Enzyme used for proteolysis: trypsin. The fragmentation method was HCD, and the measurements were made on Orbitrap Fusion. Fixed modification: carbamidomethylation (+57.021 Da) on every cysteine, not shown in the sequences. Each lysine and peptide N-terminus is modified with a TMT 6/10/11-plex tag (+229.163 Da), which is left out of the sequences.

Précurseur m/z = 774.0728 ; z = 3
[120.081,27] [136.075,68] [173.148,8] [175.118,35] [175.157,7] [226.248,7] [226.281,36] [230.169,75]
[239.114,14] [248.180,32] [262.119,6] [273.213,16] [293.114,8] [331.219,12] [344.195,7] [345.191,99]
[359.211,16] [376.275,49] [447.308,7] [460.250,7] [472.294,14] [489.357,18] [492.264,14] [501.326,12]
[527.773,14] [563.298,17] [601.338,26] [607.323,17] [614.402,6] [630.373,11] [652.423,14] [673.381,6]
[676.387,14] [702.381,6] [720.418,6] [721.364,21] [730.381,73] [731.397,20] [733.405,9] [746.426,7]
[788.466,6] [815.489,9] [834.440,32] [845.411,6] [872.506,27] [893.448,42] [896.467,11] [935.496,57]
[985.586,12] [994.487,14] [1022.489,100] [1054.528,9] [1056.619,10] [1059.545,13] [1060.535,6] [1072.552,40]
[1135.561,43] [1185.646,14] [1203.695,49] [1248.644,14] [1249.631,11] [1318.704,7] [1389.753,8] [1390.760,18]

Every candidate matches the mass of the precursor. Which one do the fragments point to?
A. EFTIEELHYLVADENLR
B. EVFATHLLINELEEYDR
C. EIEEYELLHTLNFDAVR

EIEEYELLHTLNFDAVR, candidate C. Number of matched b and y ions: 4 for A, 3 for B and 16 for C.

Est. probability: 0.99
Marked peaks:
| m/z | ion |
|---|---|
| 120.081 | immonium F |
| 136.075 | immonium Y |
| 175.118 | y1 |
| 230.169 | tag ion |
| 239.114 | int(HT) |
| 262.119 | int(NF) |
| 293.114 | int(EY) |
| 331.219 | a1 |
| 359.211 | b1 |
| 460.250 | y4 |
| 472.294 | b2 |
| 527.773 | y9-H2O 2+ |
| 601.338 | b3 |
| 607.323 | y5 |
| 702.381 | a4 |
| 721.364 | y6 |
| 730.381 | b4 |
| 834.440 | y7 |
| 893.448 | b5 |
| 935.496 | y8 |
| 994.487 | a6 |
| 1022.489 | b6 |
| 1054.528 | y9-H2O |
| 1072.552 | y9 |
| 1135.561 | b7 |
| 1185.646 | y10 |
| 1248.644 | b8 |